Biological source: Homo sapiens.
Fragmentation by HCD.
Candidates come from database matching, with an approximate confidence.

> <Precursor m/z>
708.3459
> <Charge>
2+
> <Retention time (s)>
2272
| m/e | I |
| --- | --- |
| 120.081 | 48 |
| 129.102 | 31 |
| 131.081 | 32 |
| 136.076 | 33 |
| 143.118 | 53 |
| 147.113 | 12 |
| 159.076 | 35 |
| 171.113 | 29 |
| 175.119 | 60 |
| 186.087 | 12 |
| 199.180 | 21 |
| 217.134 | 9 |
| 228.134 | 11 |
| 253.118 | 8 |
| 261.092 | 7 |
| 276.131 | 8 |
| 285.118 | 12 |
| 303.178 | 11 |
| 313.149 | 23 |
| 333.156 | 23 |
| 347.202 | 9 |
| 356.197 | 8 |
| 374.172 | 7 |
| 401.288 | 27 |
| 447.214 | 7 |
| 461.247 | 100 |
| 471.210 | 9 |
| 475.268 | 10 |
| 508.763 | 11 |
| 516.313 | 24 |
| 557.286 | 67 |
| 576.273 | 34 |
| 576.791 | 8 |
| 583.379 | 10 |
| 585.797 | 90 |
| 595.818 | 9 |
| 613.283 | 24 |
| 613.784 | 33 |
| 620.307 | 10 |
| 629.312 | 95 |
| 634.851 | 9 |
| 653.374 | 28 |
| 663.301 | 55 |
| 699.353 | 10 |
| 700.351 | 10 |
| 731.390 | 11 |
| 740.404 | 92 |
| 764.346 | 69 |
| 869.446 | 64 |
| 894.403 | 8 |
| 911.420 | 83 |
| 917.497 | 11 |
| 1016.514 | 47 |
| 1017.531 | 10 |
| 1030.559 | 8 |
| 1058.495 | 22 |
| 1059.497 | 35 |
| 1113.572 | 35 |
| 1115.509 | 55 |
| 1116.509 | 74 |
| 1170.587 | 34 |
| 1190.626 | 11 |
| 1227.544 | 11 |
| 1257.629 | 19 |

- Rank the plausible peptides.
  SASGPFESHDLLR (0.99)

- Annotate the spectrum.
  629.312	y11++
740.404	y6+
585.797	y10++
557.286	y9++
869.446	y7+
175.119	y1+
120.081	Imm-F
1016.514	y8+
159.076	b2+
1113.572	y9+
1170.587	y10+
131.081	a2+
653.374	y5+
401.288	y3+
516.313	y4+
313.149	internal-ASGP
1257.629	y11+
285.118	b4-H2O+
508.763	y8++
620.307	y11-H2O++
576.791	y10-H2O++
374.172	internal-PFE

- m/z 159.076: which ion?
  It is b2+ at m/z 159.076: the first 2 residues (SA), charge 1+.

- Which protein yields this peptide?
  Proteasome maturation protein (POMP, Q9Y244), residues 20 to 32.

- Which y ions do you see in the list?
  y1, y3, y4, y5, y6, y7, y8, y9, y10 and y11.

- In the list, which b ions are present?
  b2.